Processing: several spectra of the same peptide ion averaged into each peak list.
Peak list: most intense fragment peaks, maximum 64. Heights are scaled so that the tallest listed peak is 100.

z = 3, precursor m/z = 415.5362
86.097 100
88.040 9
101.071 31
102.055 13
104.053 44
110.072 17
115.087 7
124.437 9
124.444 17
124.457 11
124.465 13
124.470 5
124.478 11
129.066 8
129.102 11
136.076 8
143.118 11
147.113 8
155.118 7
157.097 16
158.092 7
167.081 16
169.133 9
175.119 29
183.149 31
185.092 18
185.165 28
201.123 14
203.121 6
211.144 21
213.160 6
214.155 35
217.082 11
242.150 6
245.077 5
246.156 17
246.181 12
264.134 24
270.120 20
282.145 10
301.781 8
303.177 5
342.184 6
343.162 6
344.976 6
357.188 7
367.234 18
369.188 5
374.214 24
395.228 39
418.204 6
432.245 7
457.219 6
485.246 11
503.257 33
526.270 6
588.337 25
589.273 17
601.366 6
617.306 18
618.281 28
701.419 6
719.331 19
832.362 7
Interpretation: PSPIMTDEQAR
Est. probability: 0.99
PTMs: none; Formula: C51H85N15O19S; Theoretical neutral mass: 1243.5867 Da; Intensity explained: 60%; Cleavages seen: 9 of 10; Protein: Chaperone SurA (surA, P0ABZ6); Location: 294-304; Species: Escherichia coli; Order taken from the database: P1-S2
Labelled peaks: {"175.119": "y(1)", "246.156": "y(2)", "374.214": "y(3)", "503.257": "y(4)", "618.281": "y(5)", "719.331": "y(6)", "185.092": "b(2)", "282.145": "b(3)", "395.228": "b(4)", "526.270": "b(5)", "158.092": "y(1)-NH3", "357.188": "y(3)-NH3", "485.246": "y(4)-H2O", "832.362": "y(7)-H2O", "167.081": "b(2)-H2O", "264.134": "b(3)-H2O", "157.097": "a(2)", "367.234": "a(4)", "183.149": "internal PI-CO", "211.144": "internal PI", "217.082": "internal TD", "245.077": "internal DE", "342.184": "internal PIM", "86.097": "imm L/I", "88.040": "imm D", "101.071": "imm Q", "102.055": "imm E", "104.053": "imm M"}

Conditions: The analysed material came from Escherichia coli. Fragmentation | HCD.